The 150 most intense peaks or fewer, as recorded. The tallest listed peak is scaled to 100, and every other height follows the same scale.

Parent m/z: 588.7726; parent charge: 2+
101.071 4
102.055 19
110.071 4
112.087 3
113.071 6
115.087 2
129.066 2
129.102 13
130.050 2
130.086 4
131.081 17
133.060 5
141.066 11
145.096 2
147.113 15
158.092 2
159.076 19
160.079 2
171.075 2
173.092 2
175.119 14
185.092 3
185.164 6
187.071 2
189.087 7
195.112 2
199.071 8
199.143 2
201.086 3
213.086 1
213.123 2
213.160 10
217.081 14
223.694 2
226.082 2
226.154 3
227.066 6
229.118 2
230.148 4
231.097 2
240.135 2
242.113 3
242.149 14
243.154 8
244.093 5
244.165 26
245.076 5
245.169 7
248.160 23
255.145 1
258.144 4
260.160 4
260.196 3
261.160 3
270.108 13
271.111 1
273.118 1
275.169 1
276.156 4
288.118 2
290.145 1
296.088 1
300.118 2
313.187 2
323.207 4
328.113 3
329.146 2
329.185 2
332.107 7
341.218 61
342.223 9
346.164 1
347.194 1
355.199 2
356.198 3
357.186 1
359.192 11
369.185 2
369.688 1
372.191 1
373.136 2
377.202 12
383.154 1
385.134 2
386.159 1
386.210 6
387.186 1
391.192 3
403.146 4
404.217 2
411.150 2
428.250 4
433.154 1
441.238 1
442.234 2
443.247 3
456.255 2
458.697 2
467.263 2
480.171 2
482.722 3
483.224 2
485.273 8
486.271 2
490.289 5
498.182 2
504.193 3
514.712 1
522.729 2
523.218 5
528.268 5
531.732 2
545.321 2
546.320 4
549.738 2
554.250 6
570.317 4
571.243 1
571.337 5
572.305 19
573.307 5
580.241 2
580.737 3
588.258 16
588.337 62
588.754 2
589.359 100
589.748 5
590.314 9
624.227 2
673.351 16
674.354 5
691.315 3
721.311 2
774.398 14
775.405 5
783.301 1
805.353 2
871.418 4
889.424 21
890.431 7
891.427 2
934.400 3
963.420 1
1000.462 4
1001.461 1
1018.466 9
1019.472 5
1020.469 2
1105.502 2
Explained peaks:
341.218	y3
244.165	y2
889.424	y9
159.076	b2
102.055	immonium E
572.305	y6
131.081	a2
673.351	y7
147.113	y1
774.398	y8
217.081	internal SE
129.102	y1-H2O
270.108	b3-H2O
141.066	b2-H2O
342.223	y3 iso1
1018.466	y10
485.273	y5
199.071	internal SE-H2O
189.087	internal TS
332.107	internal SED
890.431	y9 iso1
245.169	y2 iso1
227.066	internal ED-H2O
674.354	y7 iso1
1019.472	y10 iso1
245.076	internal ED
573.307	y6 iso1
775.405	y8 iso1
871.418	y9-H2O
1000.462	y10-H2O
403.146	b4
130.086	y1-NH3
428.250	y4
323.207	y3-H2O
185.092	internal SP
242.113	internal GSP
226.154	y2-H2O
504.193	b5
288.118	b3
467.263	y5-H2O
891.427	y9 iso2
1020.469	y10 iso2
329.146	internal SGSP
171.075	internal TS-H2O
385.134	b4-H2O
160.079	b2 iso1
1105.502	y11
195.112	internal PP
433.154	internal SEDT
1001.461	y10-H2O iso1
271.111	b3-H2O iso1
Shortlist: {"ASEDTTSGSPPK": 0.99}
Modified residues: none; Formula: C47H77N13O22; Monoisotopic mass: 1175.5306 Da; Matched intensity: 46%; Bond coverage: 11 of 11; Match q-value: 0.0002; Taxon: Homo sapiens; Order not shown by the fragments: none

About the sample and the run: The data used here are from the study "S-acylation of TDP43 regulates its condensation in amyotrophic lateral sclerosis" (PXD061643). Material from Homo sapiens was analysed. The protein sample was treated with trypsin for digestion. Fragmentation was carried out by HCD, with Q Exactive as the instrument.